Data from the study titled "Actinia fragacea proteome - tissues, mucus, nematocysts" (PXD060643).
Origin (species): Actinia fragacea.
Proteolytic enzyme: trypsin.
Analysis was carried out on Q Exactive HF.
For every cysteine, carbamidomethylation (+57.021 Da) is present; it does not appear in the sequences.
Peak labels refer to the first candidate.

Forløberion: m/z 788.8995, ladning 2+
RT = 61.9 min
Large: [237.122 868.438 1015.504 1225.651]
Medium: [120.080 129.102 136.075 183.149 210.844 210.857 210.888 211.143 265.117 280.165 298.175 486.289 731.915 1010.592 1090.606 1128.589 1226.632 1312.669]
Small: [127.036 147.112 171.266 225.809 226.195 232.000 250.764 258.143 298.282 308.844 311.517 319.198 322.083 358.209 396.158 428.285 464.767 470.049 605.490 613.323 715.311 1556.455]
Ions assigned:
  120.080 immonium F
  129.102 y1-H2O
  136.075 immonium Y
  147.112 y1
  183.149 internal-PL-CO
  211.143 internal-PL
  237.122 a2
  265.117 b2
  280.165 internal-SPL-H2O
  298.175 internal-SPL
  319.198 y3
  358.209 internal-PLF
  613.323 y11^2
  868.438 y8
  1015.504 y9
  1128.589 y10
  1225.651 y11
  1312.669 y12
Proposed sequence: TYSPLFAEFTTTAK
Estimated confidence: very high, 99%
Mods: none | Formula: C74H109N15O23 | Precursor mass error: +1.5 ppm | Intensity explained: 61% | Bond coverage: 7 of 13 | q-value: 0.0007 | Protein: Basic leucine zipper and W2 domain-containing protein 1-like (LOC116300037, A0A6P8IBI0) | Precursor neutral mass: 1575.784 Da | Order not fixed by the main ion series: T1-Y2, A7-T11, T12-A13